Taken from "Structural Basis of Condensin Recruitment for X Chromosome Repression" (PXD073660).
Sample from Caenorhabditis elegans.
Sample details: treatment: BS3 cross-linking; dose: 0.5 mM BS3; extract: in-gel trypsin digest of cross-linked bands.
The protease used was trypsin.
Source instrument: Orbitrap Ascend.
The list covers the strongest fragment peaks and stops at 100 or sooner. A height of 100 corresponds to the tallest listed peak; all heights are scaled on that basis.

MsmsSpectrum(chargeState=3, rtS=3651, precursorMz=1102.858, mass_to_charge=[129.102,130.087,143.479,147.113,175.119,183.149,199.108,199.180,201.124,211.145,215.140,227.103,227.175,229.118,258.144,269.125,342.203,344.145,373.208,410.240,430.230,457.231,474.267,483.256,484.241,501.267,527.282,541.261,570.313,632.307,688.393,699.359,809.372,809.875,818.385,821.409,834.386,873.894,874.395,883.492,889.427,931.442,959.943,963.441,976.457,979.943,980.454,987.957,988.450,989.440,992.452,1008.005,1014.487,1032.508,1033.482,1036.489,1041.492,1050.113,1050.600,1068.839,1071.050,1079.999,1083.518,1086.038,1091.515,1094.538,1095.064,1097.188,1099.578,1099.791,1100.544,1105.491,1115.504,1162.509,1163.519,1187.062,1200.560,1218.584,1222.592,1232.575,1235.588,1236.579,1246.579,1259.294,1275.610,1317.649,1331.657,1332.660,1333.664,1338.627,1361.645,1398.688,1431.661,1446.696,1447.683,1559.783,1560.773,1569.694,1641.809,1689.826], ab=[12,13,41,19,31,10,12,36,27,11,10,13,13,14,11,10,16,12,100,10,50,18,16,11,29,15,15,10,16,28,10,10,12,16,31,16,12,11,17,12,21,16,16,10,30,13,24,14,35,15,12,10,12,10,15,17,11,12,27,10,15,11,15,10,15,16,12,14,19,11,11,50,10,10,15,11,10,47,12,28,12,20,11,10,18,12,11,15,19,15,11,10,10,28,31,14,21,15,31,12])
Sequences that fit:
#1 IIDDLENK[Carboxymethyl]TM[Oxidation]ADNAELDIIESAWMQPEK, probability 40%
#2 another sequence or form, probability 60%
Neutral mass: 3305.552 Da
Peak labels:
ion	m/z
y1-H2O	129.102
y1-NH3	130.087
y1	147.113
PE-CO internal	199.108
a2	199.180
ID-CO internal	201.124
PE internal	227.103
b2	227.175
ID internal	229.118
y2-H2O	258.144
b3	342.203
IDD internal	344.145
y3	373.208
b4	457.231
y4-H2O	483.256
y4-NH3	484.241
y4	501.267
b5	570.313
y5	632.307
b6	699.359
b14++	809.875
y6	818.385
b15++	874.395
y7	889.427
y8	976.457
b17-NH3++	979.943
b17-NH3++ iso1	980.454
b17++	988.450
b9-NH3	1083.518
p-NH3+++	1097.188
b9	1100.544
y9	1105.491
y10-H2O	1200.560
y10	1218.584
b22-NH3++	1236.579
y11	1331.657
y11 iso1	1332.660
y11 iso2	1333.664
y12	1446.696
y13	1559.783
y13 iso1	1560.773